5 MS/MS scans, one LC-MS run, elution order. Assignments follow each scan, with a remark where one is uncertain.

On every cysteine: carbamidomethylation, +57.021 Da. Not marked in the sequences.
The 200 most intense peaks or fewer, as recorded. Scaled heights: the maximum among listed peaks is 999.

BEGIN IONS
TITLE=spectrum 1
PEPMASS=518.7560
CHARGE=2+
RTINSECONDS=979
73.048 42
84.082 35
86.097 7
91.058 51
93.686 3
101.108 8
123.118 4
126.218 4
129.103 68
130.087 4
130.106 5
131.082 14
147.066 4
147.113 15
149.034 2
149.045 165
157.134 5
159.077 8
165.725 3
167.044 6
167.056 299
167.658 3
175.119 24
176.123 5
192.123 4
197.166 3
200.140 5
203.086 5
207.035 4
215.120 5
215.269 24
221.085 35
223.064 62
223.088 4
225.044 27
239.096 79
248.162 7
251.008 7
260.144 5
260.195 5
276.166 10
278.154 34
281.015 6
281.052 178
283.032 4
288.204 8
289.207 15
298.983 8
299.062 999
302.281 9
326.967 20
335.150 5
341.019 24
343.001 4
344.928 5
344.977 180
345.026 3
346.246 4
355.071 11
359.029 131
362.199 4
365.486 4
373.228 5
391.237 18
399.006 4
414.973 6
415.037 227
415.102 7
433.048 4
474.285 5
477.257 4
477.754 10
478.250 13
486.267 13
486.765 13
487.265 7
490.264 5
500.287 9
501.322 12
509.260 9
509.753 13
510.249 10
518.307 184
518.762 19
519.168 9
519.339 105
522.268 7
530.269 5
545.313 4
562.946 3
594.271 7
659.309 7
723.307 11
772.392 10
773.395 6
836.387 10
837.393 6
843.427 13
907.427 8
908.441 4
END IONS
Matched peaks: -
Best hit: no peptide assigned
Precursor neutral mass: 1035.497 Da

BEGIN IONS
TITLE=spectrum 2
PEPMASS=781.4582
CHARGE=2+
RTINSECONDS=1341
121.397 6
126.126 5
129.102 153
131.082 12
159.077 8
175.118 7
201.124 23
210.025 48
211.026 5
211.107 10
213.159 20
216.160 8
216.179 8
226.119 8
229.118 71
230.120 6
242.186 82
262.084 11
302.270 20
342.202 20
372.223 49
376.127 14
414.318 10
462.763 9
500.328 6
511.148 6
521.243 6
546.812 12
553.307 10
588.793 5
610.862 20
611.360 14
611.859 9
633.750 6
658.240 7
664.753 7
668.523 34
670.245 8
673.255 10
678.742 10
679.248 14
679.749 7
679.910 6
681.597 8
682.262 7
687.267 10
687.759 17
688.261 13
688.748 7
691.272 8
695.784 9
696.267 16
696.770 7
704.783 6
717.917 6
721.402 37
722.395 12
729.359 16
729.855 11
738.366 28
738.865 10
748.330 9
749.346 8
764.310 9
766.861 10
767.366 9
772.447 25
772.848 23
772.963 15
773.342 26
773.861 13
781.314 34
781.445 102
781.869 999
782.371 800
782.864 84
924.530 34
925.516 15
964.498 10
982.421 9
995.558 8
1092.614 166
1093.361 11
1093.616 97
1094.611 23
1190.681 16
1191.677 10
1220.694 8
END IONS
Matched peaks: 372.223: y3, 500.328: y4, 924.530: y9, 462.763: y9^2, 995.558: y10, 1092.614: y11, 546.812: y11^2, 1220.694: y12, 610.862: y12^2, 229.118: b2, 342.202: b3, 1190.681: b12, 129.102: y1-18, 211.107: b2-18, 201.124: a2, 772.447: parent-18^2, 226.119: PAG internal, 553.307: PAGAQK internal, 230.120: b2 isotope, 611.360: y12^2 isotope, 611.859: y12^2 2nd isotope, 1093.616: y11 isotope, 1094.611: y11 2nd isotope, 1191.677: b12 isotope
Best hit: EVLKPAPAGAQKPQK
Assignment confidence: 0.90
Modifications: none
Species: Ectocarpus siliculosus
Precursor neutral mass: 1560.902 Da

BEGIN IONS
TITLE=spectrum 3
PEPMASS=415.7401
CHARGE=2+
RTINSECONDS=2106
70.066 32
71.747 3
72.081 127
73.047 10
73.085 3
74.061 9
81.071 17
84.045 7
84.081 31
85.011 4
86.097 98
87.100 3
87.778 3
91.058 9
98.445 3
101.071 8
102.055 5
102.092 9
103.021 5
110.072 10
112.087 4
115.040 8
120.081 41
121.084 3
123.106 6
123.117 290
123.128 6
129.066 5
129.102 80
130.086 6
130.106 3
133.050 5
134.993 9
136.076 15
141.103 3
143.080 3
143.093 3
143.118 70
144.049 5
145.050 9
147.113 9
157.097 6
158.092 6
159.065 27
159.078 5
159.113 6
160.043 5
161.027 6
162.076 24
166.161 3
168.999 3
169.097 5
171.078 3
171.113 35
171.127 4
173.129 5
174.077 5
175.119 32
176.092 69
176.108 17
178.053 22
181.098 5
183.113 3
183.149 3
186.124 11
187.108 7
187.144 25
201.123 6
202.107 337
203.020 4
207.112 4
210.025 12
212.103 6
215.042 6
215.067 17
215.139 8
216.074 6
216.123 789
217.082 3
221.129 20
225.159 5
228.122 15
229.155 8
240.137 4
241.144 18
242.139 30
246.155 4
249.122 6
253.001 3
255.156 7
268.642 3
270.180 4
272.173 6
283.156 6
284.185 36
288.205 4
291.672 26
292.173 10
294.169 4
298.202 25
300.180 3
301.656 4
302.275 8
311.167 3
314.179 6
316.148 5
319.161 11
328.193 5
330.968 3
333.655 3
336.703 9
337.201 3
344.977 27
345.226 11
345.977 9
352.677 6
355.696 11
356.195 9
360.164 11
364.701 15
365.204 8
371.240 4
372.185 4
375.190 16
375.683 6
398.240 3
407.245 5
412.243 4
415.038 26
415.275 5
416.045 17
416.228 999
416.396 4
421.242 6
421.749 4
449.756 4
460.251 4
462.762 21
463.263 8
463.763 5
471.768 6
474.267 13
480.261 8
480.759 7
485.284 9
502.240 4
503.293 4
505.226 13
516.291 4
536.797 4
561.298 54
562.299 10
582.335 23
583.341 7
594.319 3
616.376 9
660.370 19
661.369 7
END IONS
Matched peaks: 175.119: y1, 246.155: y2, 345.226: y3, 474.267: y4, 561.298: y5, 660.370: y6, 171.113: b2, 270.180: b3, 158.092: y1-17, 328.193: y3-17, 143.118: a2, 72.081: immonium V, 84.045: immonium E-18, 86.097: immonium L/I, 102.055: immonium E, 112.087: immonium R-17, 73.085: immonium V isotope, 87.100: immonium L/I isotope, 562.299: y5 isotope, 661.369: y6 isotope
Best hit: GLVSEVAR
Assignment confidence: 0.75
Precursor neutral mass: 829.466 Da

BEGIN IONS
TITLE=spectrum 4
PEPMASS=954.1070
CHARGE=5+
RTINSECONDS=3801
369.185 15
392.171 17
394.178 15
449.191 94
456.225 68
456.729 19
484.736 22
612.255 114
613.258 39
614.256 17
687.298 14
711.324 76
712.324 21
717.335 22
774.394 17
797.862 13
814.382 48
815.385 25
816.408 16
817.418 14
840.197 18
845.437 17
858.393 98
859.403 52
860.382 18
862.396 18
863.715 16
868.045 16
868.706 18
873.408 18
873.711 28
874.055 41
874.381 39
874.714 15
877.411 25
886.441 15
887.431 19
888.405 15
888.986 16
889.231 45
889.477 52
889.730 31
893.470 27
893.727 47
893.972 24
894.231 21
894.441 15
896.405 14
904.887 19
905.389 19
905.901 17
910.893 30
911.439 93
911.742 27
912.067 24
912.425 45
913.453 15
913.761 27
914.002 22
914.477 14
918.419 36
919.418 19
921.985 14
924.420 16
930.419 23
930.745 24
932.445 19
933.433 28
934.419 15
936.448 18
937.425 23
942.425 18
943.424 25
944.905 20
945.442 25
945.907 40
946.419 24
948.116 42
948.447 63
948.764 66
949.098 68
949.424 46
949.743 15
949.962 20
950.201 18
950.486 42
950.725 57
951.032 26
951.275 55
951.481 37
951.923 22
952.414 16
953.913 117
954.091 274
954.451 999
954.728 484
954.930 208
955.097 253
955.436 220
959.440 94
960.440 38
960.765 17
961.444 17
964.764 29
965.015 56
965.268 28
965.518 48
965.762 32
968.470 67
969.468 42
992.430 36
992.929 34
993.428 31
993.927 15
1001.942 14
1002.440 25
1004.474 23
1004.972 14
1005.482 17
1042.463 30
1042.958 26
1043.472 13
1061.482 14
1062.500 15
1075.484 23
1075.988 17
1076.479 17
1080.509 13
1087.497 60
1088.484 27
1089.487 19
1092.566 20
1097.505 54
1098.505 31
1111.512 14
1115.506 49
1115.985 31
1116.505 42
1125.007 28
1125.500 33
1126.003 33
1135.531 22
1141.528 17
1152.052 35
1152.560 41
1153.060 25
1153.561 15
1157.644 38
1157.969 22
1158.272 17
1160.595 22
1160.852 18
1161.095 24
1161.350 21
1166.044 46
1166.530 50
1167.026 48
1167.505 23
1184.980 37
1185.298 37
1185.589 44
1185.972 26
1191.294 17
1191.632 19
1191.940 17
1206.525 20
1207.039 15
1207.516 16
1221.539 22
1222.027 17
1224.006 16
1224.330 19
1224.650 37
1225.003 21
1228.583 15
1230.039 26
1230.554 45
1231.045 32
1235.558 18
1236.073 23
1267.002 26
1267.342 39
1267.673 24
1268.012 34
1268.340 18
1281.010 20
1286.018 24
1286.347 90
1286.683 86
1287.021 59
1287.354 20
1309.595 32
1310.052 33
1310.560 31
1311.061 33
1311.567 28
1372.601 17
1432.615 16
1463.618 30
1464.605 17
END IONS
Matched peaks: -
Best hit: unidentified
Precursor neutral mass: 4765.499 Da

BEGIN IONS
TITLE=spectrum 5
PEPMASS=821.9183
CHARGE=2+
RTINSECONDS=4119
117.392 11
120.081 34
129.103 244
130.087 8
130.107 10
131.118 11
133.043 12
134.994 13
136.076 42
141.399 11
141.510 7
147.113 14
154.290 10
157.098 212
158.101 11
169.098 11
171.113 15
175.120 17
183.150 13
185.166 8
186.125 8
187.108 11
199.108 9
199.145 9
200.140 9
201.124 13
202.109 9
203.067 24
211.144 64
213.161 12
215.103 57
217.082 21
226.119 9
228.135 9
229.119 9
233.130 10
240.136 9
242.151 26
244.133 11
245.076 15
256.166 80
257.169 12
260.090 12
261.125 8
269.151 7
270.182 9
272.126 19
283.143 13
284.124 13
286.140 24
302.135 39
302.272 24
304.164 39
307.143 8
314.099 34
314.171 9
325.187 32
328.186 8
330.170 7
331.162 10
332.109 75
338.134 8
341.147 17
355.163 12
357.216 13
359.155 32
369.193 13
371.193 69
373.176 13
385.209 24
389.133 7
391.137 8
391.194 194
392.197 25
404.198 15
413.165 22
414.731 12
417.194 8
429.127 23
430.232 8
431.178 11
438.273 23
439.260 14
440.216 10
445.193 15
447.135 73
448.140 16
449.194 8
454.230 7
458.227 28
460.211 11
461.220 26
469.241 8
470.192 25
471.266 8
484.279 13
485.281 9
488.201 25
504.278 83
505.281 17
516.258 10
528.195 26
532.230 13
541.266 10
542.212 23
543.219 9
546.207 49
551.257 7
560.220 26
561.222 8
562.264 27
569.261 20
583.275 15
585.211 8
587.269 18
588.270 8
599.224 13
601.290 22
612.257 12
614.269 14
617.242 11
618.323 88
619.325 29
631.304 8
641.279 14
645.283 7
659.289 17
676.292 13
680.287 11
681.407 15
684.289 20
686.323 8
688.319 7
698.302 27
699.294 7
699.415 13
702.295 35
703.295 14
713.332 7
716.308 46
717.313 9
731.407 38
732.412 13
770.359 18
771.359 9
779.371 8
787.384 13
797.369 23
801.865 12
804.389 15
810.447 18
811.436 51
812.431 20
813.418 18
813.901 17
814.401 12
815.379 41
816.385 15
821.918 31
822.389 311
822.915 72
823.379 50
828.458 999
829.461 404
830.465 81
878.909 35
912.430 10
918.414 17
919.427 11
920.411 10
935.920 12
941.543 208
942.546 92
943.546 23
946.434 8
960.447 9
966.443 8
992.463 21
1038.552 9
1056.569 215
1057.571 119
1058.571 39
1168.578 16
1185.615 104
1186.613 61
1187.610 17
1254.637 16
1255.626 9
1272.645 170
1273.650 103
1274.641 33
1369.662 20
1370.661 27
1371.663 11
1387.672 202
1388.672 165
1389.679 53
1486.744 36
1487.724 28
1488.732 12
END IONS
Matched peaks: -
Best hit: unknown
Precursor neutral mass: 1641.822 Da

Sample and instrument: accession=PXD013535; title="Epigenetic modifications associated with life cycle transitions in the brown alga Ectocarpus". Sample organism: Ectocarpus siliculosus. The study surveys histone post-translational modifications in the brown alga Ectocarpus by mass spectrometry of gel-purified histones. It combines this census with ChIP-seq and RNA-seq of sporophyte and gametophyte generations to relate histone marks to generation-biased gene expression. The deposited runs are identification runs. The proteins had been digested by trypsin. Recorded with HCD fragmentation (instrument: Q Exactive HF-X).